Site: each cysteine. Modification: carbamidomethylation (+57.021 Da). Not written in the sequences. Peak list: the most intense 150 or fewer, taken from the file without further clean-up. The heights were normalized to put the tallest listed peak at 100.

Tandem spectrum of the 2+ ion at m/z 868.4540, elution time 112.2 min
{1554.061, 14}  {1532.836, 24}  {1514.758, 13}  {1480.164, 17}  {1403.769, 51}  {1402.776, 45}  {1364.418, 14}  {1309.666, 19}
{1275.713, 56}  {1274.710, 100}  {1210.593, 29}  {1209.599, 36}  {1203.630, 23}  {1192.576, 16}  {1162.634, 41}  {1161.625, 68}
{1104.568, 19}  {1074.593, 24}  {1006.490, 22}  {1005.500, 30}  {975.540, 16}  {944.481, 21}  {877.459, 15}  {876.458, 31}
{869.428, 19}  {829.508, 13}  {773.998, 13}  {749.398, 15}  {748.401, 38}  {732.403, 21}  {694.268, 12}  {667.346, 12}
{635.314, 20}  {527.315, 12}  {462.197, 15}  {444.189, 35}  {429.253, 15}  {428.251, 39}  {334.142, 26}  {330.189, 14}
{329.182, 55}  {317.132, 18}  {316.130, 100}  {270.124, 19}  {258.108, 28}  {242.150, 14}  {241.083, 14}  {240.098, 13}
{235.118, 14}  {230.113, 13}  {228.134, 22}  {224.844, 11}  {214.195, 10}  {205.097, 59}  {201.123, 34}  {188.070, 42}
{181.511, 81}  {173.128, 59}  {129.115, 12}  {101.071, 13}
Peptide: TVQVVPHITDAIQEW - 0.99
Modifications: none
Chemical formula: C79H122N20O24
Monoisotopic mass: 1734.8941 Da
Precursor mass error: -0.4 ppm
Bonds covered: 8 of 14
Protein match: CTP synthase 1 (CTPS1, P17812)
Protein positions: 110-124
Taxon: Homo sapiens
Precursor neutral mass: 1734.893 Da
Termini: one end was not made by the enzyme
Ions assigned: 101.071 is imm(Q), 173.128 is a2+, 201.123 is b2+, 205.097 is y1+, 228.134 is int VQ, 230.113 is int QE-CO, 235.118 is int PH, 240.098 is int QE-H2O, 242.150 is int IQ, 258.108 is int QE, 316.130 is y2-H2O+, 317.132 is y2-H2O+ iso1, 329.182 is b3+, 330.189 is b3+ iso1, 334.142 is y2+, 428.251 is b4+, 429.253 is b4+ iso1, 444.189 is y3-H2O+, 462.197 is y3+, 527.315 is b5+, 635.314 is int PHITDA, 1161.625 is b11+, 1162.634 is b11+ iso1, 1192.576 is y10-NH3+, 1209.599 is y10+, 1210.593 is y10+ iso1, 1274.710 is b12+, 1275.713 is b12+ iso1, 1402.776 is b13+, 1403.769 is b13+ iso1, 1514.758 is b14-NH3+

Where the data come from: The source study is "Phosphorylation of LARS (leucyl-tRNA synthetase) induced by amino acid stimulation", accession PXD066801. Organism(s): Homo sapiens. Recorded for this sample: strain: HEK293T; material: cells; genotype: overexpression of FLAG-tagged LARS; extract: anti-FLAG affinity purification, in-gel digest of LARS band. Proteins were digested with trypsin. The spectra were recorded on Orbitrap Eclipse.